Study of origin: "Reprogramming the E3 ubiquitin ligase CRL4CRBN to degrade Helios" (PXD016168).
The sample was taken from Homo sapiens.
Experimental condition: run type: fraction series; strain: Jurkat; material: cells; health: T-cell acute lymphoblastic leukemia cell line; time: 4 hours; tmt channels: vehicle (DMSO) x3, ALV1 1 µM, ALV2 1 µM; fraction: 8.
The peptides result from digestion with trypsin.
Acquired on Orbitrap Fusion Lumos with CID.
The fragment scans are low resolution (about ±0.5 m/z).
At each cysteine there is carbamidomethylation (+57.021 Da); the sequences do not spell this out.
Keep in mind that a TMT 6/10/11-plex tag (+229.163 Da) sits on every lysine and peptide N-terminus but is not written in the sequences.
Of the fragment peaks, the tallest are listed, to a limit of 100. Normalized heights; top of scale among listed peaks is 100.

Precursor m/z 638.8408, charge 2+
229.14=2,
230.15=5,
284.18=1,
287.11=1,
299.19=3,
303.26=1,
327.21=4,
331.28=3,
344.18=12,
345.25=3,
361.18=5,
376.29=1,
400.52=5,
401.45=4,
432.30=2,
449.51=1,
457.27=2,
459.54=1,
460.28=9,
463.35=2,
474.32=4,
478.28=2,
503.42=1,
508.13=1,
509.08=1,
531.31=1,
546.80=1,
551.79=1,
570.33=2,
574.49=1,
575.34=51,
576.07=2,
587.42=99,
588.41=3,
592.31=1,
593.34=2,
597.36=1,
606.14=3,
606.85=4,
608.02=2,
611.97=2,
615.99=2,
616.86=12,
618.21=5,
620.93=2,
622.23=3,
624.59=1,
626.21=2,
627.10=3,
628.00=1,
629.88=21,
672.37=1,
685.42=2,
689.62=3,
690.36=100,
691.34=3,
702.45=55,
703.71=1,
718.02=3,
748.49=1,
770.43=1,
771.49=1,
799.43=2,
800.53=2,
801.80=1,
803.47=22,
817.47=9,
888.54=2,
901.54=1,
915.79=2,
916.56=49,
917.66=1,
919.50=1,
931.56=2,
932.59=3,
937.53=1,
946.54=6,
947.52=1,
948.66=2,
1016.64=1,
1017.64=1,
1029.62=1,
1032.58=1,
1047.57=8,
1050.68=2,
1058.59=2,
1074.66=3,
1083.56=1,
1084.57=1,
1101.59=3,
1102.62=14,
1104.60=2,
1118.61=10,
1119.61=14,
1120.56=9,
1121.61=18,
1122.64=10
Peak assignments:
ion	m/z
y2	361.18
y3	474.32
y4	587.42
y5	702.45
y6	817.47
y7	946.54
b1	331.28
b2	460.28
b3	575.34
b4	690.36
b5	803.47
b6	916.56
b7	1102.62
y2-NH3	344.18
y3-NH3	457.27
y6-H2O	799.43
a6	888.54
a7	1074.66
precursor-H2O(2+)	629.88
y4 M+1	588.41
b4 M+1	691.34
b6 M+1	917.66
y7 M+1	947.52
Peptide matches:
1. TEDDIIWR (confident, 99%)
Backbone bonds with an ion: 7 of 7; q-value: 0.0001; Protein: Cytochrome b5 reductase 4 (CYB5R4, Q7L1T6); Position in protein: 430-437; Species: Homo sapiens; Neutral mass: 1275.667 Da; Order not shown by the fragments: none